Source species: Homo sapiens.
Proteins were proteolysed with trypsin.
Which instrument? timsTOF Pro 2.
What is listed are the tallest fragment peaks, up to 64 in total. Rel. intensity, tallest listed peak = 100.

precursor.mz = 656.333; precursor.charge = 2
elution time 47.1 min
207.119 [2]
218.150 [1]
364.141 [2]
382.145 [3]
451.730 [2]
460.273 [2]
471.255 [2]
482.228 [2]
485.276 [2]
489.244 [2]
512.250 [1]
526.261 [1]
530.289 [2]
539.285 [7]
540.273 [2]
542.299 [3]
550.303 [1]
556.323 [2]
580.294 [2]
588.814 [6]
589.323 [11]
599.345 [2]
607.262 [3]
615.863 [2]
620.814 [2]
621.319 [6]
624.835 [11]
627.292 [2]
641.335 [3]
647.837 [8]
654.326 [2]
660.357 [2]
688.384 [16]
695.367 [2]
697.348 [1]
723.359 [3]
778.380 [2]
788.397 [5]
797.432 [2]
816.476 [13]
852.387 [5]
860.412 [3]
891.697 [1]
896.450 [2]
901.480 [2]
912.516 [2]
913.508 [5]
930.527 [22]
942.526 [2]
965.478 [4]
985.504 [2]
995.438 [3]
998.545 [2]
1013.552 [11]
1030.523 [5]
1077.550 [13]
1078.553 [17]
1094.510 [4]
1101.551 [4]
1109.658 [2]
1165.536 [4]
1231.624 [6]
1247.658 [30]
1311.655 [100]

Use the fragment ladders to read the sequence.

Since the precursor at m/z 656.333 has charge 2+, its neutral mass is 1310.651 Da.

y series (read from the C-terminus; start 19.018, water plus a proton):
y2 218.150: +199.132 = a gap that fits A + K (order open)
y4 460.273: +242.123 = a gap that fits E + L/I, or K + N (order open)
y5 589.323: +129.050 = E
y6 688.384: +99.061 = V
y7 816.476: +128.092 = K
y8 930.527: +114.051 = N
y9 1077.550: +147.023 = M(+15.99)
Last y ion to MH+: 234.11 = a gap that fits A + Y, or F + S, or H + P (order open)

b ladder from the N-terminus, baseline proton = 1.007:
b ion 382.145: +381.138 = a stretch of undetermined residues
b ion 723.359: +341.214 = a stretch of undetermined residues
b ion 852.387: +129.028 = E
b ion 965.478: +113.091 = L/I
b ion 1094.510: +129.032 = E
b ion 1165.536: +71.026 = A
Beyond the last b ion, up to the whole peptide (MH+, less water): 128.11 = K

These singly charged ions give only part of the sequence: [234.11 Da]M[Oxidation]NKVELEAK. I and L are not distinguished.

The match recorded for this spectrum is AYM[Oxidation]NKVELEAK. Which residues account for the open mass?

Gap 234.11 -> AY (234.100)
Total: 1310.654 Da calculated, 1310.651 Da from the precursor.

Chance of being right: 99%
Matched peaks:
  218.15 y2
  382.15 b3
  460.27 y4
  471.26 int. NKVE
  489.24 int. M[Oxidation]NKV
  530.29 y9-H2O²⁺
  539.29 y9²⁺
  588.81 y10-CH4SO²⁺
  589.32 y5
  607.26 b5-NH3
  620.81 y10²⁺
  688.38 y6
  723.36 b6
  788.40 b7-CH4SO
  816.48 y7
  852.39 b7
  901.48 b8-CH4SO
  912.52 y8-H2O
  913.51 y8-NH3
  930.53 y8
  965.48 b8
  1030.52 b9-CH4SO
  1077.55 y9
  1078.55 y9 M+1
  1094.51 b9
  1101.55 b10-CH4SO
  1165.54 b10
  1311.66 parent